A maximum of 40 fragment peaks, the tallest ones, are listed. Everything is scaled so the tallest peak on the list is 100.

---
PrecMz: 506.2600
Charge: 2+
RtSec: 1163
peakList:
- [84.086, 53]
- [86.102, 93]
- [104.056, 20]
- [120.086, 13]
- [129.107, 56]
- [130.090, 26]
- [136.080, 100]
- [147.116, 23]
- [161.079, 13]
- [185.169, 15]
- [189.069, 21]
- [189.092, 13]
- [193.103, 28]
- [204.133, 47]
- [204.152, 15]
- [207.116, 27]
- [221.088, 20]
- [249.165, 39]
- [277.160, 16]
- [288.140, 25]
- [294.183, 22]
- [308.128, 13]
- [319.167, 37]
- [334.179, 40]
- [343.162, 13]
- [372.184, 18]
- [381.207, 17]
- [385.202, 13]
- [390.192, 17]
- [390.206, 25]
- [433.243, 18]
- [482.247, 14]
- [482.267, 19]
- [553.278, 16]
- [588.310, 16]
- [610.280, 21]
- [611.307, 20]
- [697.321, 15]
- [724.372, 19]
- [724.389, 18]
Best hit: MGVLETSFK [99%]
Calculated mass: 1010.5107 Da | Bonds covered: 7 of 8 | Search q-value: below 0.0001 | From protein: Ketol-acid reductoisomerase (NADP(+)) (ilvC, O25097) | Location: 179-187 | Protein's organism: Helicobacter pylori | Observed mass: 1010.505 Da
Annotation: 104.06: a1, 130.09: y1-NH3, 147.12: y1, 161.08: a2, 189.07: b2, 277.16: y2-NH3, 288.14: b3, 294.18: y2, 381.21: y3, 482.27: y4, 611.31: y5, 724.39: y6

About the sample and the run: Sample conditions: organism: Helicobacter pylori. Proteolysis was carried out with trypsin.